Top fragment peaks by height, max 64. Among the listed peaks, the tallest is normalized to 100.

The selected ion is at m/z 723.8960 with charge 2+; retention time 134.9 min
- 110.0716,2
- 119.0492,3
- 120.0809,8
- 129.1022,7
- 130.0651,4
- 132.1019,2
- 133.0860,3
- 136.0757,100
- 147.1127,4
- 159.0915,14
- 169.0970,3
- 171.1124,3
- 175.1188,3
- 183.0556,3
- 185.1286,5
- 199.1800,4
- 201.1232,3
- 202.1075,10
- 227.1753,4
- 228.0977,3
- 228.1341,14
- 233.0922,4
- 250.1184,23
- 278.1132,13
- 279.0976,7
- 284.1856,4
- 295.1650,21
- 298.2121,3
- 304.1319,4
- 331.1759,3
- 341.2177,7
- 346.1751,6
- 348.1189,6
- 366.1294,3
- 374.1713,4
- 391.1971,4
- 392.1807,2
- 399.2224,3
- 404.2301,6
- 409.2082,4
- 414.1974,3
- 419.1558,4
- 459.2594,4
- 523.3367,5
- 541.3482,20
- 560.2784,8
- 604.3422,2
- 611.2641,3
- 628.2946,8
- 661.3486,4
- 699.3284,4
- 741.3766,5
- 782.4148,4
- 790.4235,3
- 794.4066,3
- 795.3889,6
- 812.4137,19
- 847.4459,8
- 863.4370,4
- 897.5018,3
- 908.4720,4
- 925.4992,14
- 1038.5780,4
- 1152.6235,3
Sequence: LGVENDIALLNYL
Confidence: confident
Mods: none; Cleavages seen: 9 of 12; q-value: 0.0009; Observed mass: 1445.777 Da; Peptide ends: one end was not made by the enzyme; Order not fixed by the main ion series: L1-G2, V3-E4, N5-D6
What each peak is: y1 132.1019, imm Y 136.0757, b2 171.1124, int. IA 185.1286, int. LL-CO 199.1800, int. LL 227.1753, int. LN 228.1341, int. NY-CO 250.1184, int. NY 278.1132, y2 295.1650, int. IAL 298.2121, int. LLN 341.2177, y3-H2O 391.1971, y3-NH3 392.1807, b4 399.2224, y3 409.2082, int. NDIA 414.1974, b6-NH3 611.2641, b6 628.2946, b7 741.3766, b8-H2O 794.4066, b8-NH3 795.3889, b8 812.4137, a9 897.5018, b9-NH3 908.4720, b9 925.4992, b10 1038.5780, b11 1152.6235

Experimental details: Enzyme: trypsin. Tandem mass spectra were obtained on Q Exactive HF by means of HCD fragmentation.